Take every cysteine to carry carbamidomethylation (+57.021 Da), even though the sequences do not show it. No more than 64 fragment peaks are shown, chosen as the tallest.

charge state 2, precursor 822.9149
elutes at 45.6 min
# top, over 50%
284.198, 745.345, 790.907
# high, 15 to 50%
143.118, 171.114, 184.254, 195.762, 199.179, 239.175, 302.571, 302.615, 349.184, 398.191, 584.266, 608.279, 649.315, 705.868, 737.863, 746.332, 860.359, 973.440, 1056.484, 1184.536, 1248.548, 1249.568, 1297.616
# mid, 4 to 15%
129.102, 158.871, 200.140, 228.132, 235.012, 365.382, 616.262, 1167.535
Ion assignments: 349.184 is y3; 608.279 is y5; 745.345 is y6; 860.359 is y7; 973.440 is y8; 1248.548 is y10; 737.863 is y12^2; 171.114 is b2; 284.198 is b3; 616.262 is y10-17^2; 705.868 is y12-64^2; 143.118 is a2
Peptide candidates:
1) GILIQM(+15.99)LDHCVSSR: 0.99
Formula: C68H117N21O22S2
Monoisotopic mass: 1643.8123 Da
Share of listed intensity explained: 44%
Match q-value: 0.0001
From protein: Nephrocystin 3-like N-terminal domain-containing protein (ASPBRDRAFT_162737, A0A1L9U5M6)
Protein positions: 331-344
Taxon: Aspergillus brasiliensis
Observed mass: 1643.815 Da

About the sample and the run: Biological source: Aspergillus brasiliensis CBS 101740. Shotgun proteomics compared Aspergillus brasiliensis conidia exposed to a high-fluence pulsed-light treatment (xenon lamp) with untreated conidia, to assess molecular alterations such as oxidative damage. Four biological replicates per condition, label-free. The sample: strain: CBS 101740; material: conidia; treatment: untreated control; dose: 0 J/cm2. The proteins underwent trypsin digestion. For these measurements the instrument was Q Exactive HF.